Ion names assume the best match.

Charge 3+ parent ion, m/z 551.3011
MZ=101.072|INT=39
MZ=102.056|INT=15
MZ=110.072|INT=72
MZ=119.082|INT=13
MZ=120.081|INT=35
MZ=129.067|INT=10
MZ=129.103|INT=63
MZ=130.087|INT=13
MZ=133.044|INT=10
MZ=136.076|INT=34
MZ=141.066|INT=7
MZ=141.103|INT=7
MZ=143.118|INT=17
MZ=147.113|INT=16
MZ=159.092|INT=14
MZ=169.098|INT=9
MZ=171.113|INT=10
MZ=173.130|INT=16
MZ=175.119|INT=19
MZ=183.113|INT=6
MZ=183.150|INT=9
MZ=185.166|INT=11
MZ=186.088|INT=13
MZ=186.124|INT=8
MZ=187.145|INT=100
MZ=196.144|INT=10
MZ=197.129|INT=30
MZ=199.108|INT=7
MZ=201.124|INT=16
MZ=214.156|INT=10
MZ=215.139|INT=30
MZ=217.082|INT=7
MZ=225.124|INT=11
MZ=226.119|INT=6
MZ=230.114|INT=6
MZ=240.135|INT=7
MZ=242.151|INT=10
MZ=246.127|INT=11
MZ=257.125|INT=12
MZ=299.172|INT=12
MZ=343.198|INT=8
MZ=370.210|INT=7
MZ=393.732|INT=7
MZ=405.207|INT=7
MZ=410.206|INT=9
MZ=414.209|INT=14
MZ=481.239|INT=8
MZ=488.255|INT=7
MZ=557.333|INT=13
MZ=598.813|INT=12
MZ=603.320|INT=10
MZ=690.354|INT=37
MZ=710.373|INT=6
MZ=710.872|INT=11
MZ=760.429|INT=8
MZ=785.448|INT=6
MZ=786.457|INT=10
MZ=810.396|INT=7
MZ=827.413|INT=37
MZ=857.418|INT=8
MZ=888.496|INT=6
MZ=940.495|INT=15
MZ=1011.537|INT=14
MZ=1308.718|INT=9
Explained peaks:
- imm. Q, 101.07
- imm. H, 110.07
- internal LG-CO, 143.12
- internal LG, 171.11
- y1, 175.12
- internal GQ, 186.09
- a2, 187.15
- b2-H2O, 197.13
- internal LQ-CO, 214.16
- b2, 215.14
- internal LQ, 242.15
- internal GQA, 257.13
- internal QLG, 299.17
- b3, 343.20
- internal LGQA, 370.21
- y7-H2O^2+, 405.21
- y7^2+, 414.21
- y11^2+, 598.81
- y5, 603.32
- y6, 690.35
- y13-H2O^2+, 710.37
- y13-NH3^2+, 710.87
- y7, 827.41
- y8, 940.50
- y9, 1011.54
Hits:
#1 TLQLGQALHSNLNSR - near certain
Molecular formula: C69H118N24O23
Calculated mass: 1650.8802 Da
Precursor mass error: +0.8 ppm
Intensity explained: 54%
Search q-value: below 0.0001
Source protein: YCII-related domain-containing protein (NCU08954, Q1K6L1)
Protein positions: 9-23
Order not shown by the fragments: T1-L2, G5-Q6, N11-S14

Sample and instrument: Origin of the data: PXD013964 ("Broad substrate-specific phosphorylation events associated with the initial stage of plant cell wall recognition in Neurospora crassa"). Species: Neurospora crassa. Sample conditions: strain: FGSC 2489; genotype: wild type; medium: Vogel's salts, pre-grown on 2% sucrose; treatment: cellobiose; dose: 0.5%; time: 2 minute. Proteins were subjected to digestion with trypsin. The data come from Q Exactive.